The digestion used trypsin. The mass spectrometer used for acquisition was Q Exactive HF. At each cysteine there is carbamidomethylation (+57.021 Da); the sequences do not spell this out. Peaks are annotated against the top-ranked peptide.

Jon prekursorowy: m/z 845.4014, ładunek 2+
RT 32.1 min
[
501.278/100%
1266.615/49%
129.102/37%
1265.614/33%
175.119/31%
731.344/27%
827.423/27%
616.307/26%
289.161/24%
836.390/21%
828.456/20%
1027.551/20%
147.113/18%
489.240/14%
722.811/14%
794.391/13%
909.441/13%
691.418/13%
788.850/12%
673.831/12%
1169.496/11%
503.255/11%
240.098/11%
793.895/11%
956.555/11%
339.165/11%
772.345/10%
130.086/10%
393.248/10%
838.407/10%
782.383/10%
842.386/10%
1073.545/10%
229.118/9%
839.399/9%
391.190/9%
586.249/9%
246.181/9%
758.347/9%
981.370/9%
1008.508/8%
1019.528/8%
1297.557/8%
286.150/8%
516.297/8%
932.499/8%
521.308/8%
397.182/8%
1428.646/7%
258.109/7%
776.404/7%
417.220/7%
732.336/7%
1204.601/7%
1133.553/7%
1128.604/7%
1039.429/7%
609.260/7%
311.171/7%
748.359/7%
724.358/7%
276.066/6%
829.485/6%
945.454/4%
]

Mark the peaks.
mz,ion
147.11,y1+
246.18,y2+
393.25,y3+
521.31,y4+
691.42,y6+
956.56,y8+
616.31,y10++
673.83,y11++
731.34,y12++
788.85,y13++
229.12,b2+
1169.50,b10+
1297.56,b11+
722.81,b12++
772.35,b13++
129.10,y1-H2O+
130.09,y1-NH3+
981.37,b8-H2O+
836.39,prec-H2O++

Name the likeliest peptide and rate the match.
IDDDCDKHGIQFVK
Est. probability: 0.99
Alternatives: n/a

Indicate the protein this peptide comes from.
Thioredoxin domain-containing protein (100118209, A0A7M7H2L4), residues 348 to 361.

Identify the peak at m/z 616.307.
Peak at m/z 616.307, assigned y10++: the last 10 residues (CDKHGIQFVK), charge 2+.